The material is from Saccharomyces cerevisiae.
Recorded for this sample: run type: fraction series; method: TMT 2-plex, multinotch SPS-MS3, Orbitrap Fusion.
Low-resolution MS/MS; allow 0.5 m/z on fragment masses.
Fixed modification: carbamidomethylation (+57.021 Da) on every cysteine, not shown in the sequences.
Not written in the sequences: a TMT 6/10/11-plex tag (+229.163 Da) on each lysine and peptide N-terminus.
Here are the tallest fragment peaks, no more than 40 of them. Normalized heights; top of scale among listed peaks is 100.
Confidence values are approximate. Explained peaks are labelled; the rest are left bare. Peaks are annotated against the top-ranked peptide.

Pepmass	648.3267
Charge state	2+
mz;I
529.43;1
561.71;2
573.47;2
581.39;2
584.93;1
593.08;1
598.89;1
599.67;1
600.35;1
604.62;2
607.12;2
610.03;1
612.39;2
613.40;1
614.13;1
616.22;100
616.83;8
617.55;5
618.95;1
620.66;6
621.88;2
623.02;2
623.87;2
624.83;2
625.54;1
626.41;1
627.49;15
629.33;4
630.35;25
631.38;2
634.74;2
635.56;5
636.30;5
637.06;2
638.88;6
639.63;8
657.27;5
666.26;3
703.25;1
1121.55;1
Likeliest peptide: unassigned
Neutral mass: 1294.639 Da